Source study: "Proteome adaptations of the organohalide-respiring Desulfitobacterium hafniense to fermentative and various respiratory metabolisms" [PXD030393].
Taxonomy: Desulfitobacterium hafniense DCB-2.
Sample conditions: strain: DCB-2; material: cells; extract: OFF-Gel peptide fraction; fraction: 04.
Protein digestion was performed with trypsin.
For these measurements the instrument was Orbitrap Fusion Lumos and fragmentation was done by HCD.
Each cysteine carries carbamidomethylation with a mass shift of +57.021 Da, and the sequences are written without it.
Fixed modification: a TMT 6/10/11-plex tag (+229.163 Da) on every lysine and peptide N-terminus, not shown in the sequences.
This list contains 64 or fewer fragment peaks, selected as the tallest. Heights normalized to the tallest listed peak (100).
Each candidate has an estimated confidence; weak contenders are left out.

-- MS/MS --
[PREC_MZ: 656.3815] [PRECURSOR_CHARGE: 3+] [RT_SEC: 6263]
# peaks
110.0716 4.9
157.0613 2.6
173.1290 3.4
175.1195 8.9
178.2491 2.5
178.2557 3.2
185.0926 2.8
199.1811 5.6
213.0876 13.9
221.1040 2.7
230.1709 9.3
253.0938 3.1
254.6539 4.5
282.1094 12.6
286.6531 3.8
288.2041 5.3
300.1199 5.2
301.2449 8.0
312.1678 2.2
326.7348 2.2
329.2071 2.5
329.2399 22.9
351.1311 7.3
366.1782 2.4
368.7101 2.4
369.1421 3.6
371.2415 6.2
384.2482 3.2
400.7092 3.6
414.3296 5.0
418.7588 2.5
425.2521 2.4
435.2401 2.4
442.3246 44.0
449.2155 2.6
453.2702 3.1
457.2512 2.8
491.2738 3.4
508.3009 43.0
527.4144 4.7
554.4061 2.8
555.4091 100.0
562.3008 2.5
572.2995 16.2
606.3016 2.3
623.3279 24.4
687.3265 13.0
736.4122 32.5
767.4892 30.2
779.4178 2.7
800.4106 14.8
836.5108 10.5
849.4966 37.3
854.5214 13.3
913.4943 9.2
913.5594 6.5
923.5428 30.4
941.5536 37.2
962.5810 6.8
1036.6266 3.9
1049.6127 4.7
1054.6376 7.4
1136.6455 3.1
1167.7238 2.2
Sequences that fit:
- VILPDSSILLDHM(ox)LR - high
Share of listed intensity explained: 91%
Bonds covered: 13 of 14
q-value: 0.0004
Organism: Desulfitobacterium hafniense
Observed mass: 1966.123 Da
Order not shown by the fragments: P4-D5
Peak labels: 110.0716 is immonium H; 175.1195 is y1; 185.0926 is int PD-CO; 213.0876 is int PD; 230.1709 is intact tag; 253.0938 is int DH; 254.6539 is y4-CH4SO++; 282.1094 is int PDS-H2O; 286.6531 is y4++; 288.2041 is y2; 300.1199 is int PDS; 301.2449 is a1; 329.2399 is b1; 366.1782 is int LDH; 368.7101 is y6-CH4SO++; 371.2415 is y3-CH4SO; 400.7092 is y6++; 414.3296 is a2; 425.2521 is y7-CH4SO++; 435.2401 is y3; 442.3246 is b2; 457.2512 is y7++; 508.3009 is y4-CH4SO; 527.4144 is a3; 555.4091 is b3; 572.2995 is y4; 623.3279 is y5-CH4SO; 687.3265 is y5; 736.4122 is y6-CH4SO; 767.4892 is b5; 800.4106 is y6; 836.5108 is b6-H2O; 849.4966 is y7-CH4SO; 854.5214 is b6; 913.4943 is y7; 913.5594 is a7; 923.5428 is b7-H2O; 941.5536 is b7; 962.5810 is y8-CH4SO; 1036.6266 is b8-H2O; 1049.6127 is y9-CH4SO; 1054.6376 is b8; 1136.6455 is y10-CH4SO; 1167.7238 is b9